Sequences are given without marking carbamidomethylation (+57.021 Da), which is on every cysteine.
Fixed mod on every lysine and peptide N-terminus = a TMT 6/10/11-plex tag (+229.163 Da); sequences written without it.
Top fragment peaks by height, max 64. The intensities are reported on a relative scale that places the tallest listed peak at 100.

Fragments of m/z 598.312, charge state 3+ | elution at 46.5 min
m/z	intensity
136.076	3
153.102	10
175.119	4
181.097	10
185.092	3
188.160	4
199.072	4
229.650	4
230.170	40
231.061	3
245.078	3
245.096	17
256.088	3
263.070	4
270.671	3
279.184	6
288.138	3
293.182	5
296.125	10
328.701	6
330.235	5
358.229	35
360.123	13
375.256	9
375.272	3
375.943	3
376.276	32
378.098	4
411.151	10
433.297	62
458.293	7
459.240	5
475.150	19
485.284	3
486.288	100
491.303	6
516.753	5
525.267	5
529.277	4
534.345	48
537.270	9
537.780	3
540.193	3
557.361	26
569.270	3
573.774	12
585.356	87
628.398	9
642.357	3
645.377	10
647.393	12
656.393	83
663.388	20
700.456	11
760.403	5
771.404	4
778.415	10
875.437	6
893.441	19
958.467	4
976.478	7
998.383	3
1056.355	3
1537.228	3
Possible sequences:
- QQVAPM(ox)DDETGK	0.99
Modified residues: oxidation on M6; Theoretical neutral mass: 1791.9079 Da; Explained intensity: 78%; Bond coverage: 10 of 11; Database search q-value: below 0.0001; Precursor neutral mass: 1791.914 Da; Stretches of unproven order: P5-M6
Matched peaks: 230.170: tag ion | 231.061: int DD | 245.078: int DE | 245.096: int PM(ox) | 263.070: int M(ox)D | 330.235: a1 | 358.229: b1 | 360.123: int PM(ox)D | 376.276: y1 | 378.098: int M(ox)DD | 433.297: y2 | 458.293: a2 | 475.150: int PM(ox)DD | 486.288: b2 | 534.345: y3 | 537.270: y8-CH4SO++ | 557.361: a3 | 569.270: y8++ | 585.356: b3 | 628.398: a4 | 645.377: y4-H2O | 656.393: b4 | 663.388: y4 | 760.403: y5-H2O | 778.415: y5 | 875.437: y6-H2O | 893.441: y6 | 976.478: y7-CH4SO

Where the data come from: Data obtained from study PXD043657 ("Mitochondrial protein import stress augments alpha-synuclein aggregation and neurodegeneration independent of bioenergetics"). Species: Mus musculus. The sample: material: spinal cord, Triton X-100 insoluble fraction; extract: 0.5% Triton X-100 insoluble fraction. Cleaved with trypsin. The measurements were made on Orbitrap Fusion Lumos.